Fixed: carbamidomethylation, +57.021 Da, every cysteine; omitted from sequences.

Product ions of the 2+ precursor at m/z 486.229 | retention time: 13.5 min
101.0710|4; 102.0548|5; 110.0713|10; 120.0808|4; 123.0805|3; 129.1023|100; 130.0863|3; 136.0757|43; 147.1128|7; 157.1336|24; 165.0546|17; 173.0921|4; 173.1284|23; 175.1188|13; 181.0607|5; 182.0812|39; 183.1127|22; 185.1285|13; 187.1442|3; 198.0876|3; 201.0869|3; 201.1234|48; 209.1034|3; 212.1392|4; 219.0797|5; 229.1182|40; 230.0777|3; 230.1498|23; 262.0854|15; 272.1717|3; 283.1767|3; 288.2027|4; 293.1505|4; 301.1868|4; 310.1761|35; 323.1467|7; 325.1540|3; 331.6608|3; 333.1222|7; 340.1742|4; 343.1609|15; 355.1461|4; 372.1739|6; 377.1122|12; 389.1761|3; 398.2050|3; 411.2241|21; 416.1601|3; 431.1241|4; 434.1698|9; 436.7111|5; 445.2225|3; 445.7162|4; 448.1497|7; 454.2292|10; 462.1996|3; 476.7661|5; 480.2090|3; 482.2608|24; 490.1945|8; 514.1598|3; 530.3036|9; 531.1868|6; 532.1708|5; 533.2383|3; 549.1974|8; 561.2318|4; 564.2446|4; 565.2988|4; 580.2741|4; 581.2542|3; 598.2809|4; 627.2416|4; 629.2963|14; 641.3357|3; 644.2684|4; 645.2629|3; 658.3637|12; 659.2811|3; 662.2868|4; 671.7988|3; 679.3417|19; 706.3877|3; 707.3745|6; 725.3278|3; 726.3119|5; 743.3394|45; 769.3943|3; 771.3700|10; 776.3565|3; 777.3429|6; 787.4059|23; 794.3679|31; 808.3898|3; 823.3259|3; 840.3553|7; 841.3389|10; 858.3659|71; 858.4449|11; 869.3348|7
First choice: LDNM(+15.99)ATKY (prob. 0.99)
Molecular formula: C41H66N10O15S
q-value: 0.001
Order not fixed by the main ion series: none
Marked peaks:
136.0757: Imm-Y
173.0921: int(AT)
182.0812: y1
201.1234: a2
212.1392: int(TK-H2O)
219.0797: int(M(+15.99)A)
229.1182: b2
230.0777: int(DN)
230.1498: int(TK)
262.0854: int(NM(+15.99))
283.1767: int(ATK-H2O)
293.1505: y2-NH3
301.1868: int(ATK)
310.1761: y2
325.1540: b3-H2O
333.1222: int(NM(+15.99)A)
340.1742: y6-CH4SO^2+
343.1609: b3
372.1739: y6^2+
377.1122: int(DNM(+15.99))
411.2241: y3
434.1698: int(NM(+15.99)AT)
448.1497: int(DNM(+15.99)A)
454.2292: prec-CH4SO^2+
462.1996: a4
482.2608: y4
490.1945: b4
533.2383: a5
561.2318: b5
565.2988: y5-CH4SO
598.2809: b6-CH4SO
629.2963: y5
644.2684: b6-H2O
662.2868: b6
679.3417: y6-CH4SO
725.3278: y6-H2O
726.3119: y6-NH3
743.3394: y6
794.3679: y7-CH4SO
840.3553: y7-H2O
841.3389: y7-NH3
858.3659: y7

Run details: Proteolysis: trypsin. Setup: Orbitrap Exploris 480, HCD.